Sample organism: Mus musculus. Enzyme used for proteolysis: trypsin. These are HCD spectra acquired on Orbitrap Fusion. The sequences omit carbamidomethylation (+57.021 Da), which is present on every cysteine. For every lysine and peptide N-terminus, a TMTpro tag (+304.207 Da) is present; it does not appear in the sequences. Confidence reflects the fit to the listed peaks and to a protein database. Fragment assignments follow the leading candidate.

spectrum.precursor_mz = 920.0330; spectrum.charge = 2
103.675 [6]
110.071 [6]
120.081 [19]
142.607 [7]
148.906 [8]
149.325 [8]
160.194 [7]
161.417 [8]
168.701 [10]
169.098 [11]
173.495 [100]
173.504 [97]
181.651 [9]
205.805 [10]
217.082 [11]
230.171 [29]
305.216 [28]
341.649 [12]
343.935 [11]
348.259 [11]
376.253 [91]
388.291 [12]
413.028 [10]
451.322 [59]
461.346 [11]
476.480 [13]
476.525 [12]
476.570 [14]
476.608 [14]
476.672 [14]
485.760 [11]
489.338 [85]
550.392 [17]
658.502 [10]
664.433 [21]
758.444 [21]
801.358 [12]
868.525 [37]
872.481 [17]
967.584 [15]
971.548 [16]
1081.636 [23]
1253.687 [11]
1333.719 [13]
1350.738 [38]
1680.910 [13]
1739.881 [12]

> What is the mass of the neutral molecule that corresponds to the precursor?
From (m/z − 1.00728) × 2 we get 1838.051 Da.

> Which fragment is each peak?
120.081: imm F | 305.216: tag ion | 348.259: a1 | 376.253: b1 | 451.322: y1 | 461.346: a2 | 489.338: b2 | 550.392: y2 | 664.433: y3 | 758.444: b5 | 868.525: y5 | 872.481: b6 | 967.584: y6 | 971.548: b7 | 1081.636: y7 | 1253.687: y9 | 1333.719: y10-NH3 | 1350.738: y10

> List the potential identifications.
ALPGDNVGFNVK, probability 0.99